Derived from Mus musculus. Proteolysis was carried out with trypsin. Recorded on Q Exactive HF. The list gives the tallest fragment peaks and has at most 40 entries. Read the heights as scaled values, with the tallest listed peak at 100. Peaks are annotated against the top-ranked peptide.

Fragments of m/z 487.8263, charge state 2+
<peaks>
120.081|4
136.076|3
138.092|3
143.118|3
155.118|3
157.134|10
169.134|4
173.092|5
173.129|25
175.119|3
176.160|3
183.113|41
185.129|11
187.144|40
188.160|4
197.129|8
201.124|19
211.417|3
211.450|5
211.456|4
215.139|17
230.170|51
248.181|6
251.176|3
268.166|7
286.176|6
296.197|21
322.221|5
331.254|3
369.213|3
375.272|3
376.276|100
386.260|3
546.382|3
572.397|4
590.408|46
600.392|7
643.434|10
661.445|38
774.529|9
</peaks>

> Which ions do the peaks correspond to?
376.276 (y1 +K(tmt)), 590.408 (y3 +TL), 661.445 (y4 +A), 774.529 (y5 +L), 201.124 (b2 +VT), 572.397 (y3-18), 643.434 (y4-18), 322.221 (y4-18(2+)), 183.113 (b2-18), 296.197 (b3-18), 173.129 (a2), 157.134 (internal-LA-28), 173.092 (internal-AT), 185.129 (internal-LA), 187.144 (internal-TL-28), 197.129 (internal-TL-18), 215.139 (internal-TL), 268.166 (internal-TLA-18), 286.176 (internal-TLA), 230.170 (whole tag)

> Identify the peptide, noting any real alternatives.
VTLATLK(tmt)
Conf.: 0.95

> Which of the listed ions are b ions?
b2.

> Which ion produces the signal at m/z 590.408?
The signal at m/z 590.408 is annotated y3: the last 3 residues (TLK), charge 1+.

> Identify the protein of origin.
Nucleophosmin (Npm1, Q61937), residues 74 to 80.